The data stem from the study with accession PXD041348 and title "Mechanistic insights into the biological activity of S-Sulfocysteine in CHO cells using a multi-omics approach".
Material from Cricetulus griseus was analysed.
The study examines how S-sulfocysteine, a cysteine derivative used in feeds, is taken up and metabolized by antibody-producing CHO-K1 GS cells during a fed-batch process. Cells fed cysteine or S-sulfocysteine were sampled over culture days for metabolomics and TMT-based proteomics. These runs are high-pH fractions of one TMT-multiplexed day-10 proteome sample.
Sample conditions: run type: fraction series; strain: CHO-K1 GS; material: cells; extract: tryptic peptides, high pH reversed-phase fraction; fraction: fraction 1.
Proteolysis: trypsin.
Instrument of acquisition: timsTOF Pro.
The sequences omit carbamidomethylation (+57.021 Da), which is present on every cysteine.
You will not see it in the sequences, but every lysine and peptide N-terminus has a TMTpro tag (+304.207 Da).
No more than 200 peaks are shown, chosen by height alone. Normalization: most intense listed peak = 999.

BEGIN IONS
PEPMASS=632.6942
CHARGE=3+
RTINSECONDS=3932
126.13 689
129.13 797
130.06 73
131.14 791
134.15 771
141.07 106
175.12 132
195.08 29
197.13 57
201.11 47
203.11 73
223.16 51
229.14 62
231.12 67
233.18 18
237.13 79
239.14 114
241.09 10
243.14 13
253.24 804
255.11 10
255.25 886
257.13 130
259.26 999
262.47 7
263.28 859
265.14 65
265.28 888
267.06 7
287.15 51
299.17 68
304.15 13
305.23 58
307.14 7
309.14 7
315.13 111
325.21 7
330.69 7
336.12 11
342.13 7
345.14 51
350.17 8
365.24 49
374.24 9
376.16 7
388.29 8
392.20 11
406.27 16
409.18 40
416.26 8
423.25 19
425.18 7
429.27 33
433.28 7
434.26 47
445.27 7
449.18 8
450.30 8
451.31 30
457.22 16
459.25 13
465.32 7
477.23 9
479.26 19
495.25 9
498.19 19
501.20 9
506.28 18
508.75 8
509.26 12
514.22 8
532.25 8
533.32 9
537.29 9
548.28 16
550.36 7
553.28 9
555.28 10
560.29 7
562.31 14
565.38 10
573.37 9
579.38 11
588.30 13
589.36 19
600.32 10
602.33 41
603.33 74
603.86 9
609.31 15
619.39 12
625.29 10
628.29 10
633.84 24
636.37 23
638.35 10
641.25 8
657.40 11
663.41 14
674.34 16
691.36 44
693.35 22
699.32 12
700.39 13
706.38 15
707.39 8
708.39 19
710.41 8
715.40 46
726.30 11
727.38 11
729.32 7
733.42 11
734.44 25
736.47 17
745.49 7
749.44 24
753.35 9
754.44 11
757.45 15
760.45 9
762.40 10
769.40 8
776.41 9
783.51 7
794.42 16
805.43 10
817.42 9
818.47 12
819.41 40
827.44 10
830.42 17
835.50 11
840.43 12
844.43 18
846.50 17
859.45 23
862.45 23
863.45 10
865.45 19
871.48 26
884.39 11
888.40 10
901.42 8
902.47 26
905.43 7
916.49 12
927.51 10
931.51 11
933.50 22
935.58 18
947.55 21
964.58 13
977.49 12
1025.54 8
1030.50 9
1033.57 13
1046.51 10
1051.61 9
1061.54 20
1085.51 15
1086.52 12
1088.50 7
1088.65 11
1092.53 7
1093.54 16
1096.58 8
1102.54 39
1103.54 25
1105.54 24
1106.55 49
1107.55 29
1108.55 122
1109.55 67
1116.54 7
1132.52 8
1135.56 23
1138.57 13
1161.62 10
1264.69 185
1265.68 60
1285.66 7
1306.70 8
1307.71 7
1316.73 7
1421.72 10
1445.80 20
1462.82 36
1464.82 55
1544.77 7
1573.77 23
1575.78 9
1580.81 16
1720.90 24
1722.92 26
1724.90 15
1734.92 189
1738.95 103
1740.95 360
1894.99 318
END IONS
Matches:
* EQEQLEVEKR	fairly high, 90%
Modifications: only the fixed ones
Calculated monoisotopic mass: 1895.0609 Da
Share of listed intensity explained: 27%
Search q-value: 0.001
Order not fixed by the main ion series: E8-K9
Annotated peaks: tag reporter at 126.13 | tag reporter at 129.13 | tag reporter at 131.14 | tag reporter at 134.15 | y1 at 175.12 | a1 at 406.27 | b1 at 434.26 | b2 at 562.31 | b3-17 at 674.34 | b3 at 691.36 | y3 at 736.47 | b4 at 819.41 | y5-17 at 947.55 | y5 at 964.58 | b6 at 1061.54 | y8-18 at 1316.73 | y9-17 at 1445.80 | y9 at 1462.82